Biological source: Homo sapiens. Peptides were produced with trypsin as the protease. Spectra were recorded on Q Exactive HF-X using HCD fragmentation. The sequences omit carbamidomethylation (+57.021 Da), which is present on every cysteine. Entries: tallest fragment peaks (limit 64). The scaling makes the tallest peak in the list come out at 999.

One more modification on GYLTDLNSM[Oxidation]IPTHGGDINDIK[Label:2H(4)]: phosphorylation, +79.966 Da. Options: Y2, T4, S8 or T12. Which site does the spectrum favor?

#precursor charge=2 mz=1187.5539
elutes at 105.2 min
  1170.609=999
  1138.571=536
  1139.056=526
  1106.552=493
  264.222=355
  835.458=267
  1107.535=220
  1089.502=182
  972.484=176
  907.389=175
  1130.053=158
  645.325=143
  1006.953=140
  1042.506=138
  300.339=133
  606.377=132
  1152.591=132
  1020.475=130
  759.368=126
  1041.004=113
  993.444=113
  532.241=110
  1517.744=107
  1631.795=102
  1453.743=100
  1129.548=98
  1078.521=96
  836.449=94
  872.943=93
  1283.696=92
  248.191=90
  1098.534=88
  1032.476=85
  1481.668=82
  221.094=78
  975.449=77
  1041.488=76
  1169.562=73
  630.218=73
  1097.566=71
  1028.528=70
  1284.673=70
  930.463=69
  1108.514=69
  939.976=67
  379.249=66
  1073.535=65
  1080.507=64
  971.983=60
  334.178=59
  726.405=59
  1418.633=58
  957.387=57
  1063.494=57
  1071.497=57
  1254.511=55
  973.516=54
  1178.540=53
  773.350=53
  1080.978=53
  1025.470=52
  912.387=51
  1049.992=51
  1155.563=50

It is T4, and not Y2, that fits b2 at 221.094 and b3 at 334.178. Placement on T4 fits y16++ at 872.943, y14 at 1517.744 and y15 at 1631.795; placement on S8 does not. y11 at 1170.609, y14 at 1517.744 and y15 at 1631.795: consistent with T4, not with T12. T4 carries the modification: GYLT[Phospho]DLNSM[Oxidation]IPTHGGDINDIK[Label:2H(4)].

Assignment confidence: 99%
Explained peaks:
221.094  b2
264.222  y2
334.178  b3
379.249  y3
532.241  b5-H3PO4
606.377  y5
630.218  b5
645.325  b6-H3PO4
759.368  y14++
835.458  y8
872.943  y16++
930.463  y17++
971.983  y18-H3PO4++
993.444  b9-H3PO4
1006.953  b19-H3PO4++
1028.528  y19-H3PO4++
1063.494  b20-H3PO4++
1073.535  y10
1138.571  parent-H3PO4++
1152.591  y11-H2O
1170.609  y11
1178.540  parent-H2O++
1283.696  y12
1517.744  y14
1631.795  y15